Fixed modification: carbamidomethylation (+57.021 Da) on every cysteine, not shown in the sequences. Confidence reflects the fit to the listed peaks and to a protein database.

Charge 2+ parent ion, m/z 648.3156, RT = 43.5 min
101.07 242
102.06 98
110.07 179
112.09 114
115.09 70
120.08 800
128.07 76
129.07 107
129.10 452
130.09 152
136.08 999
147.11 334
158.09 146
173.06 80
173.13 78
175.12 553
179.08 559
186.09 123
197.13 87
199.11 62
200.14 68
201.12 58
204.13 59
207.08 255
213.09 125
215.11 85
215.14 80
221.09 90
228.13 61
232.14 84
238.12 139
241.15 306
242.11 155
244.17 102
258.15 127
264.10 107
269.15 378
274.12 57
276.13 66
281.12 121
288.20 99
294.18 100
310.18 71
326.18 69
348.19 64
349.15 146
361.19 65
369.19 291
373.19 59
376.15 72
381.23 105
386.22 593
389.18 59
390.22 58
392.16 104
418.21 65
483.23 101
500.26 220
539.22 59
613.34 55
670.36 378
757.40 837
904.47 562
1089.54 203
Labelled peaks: 175.12 (y1); 232.14 (y2); 386.22 (y4); 500.26 (y5); 613.34 (y6); 670.36 (y7); 757.40 (y8); 904.47 (y9); 1089.54 (y11); 207.08 (b1); 264.10 (b2); 392.16 (b3); 539.22 (b4); 158.09 (y1-NH3); 215.11 (y2-NH3); 369.19 (y4-NH3); 483.23 (y5-NH3); 179.08 (a1); 186.09 (int. GQ); 200.14 (int. LN-CO); 228.13 (int. LN); 258.15 (int. SGL); 276.13 (int. QF); 101.07 (imm(Q)); 112.09 (imm(R-NH3)); 120.08 (imm(F)); 136.08 (imm(Y))
Top candidate: [Carbamyl]-YGQFSGLNPGGR
Probability: 0.99
Mods: carbamylation on the N-terminus | Elemental formula: C56H82N18O18 | Theoretical neutral mass: 1294.6054 Da | Share of listed intensity explained: 64% | Bonds covered: 10 of 11 | From protein: Serine/threonine-protein phosphatase PP1-alpha catalytic subunit (PPP1CA, P62136) | Protein positions: 306-317 | Protein's organism: Homo sapiens | Neutral mass: 1294.617 Da

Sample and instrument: The origin of the sample is Homo sapiens. Sample conditions: clinical group: histologically normal; time: adult; material: CD4+ T cells; extract: basic reversed-phase peptide fractionation; method: basic reversed-phase fractionation, LTQ Orbitrap Velos; fraction: 09. Peptides were generated by digestion with trypsin. These are HCD spectra.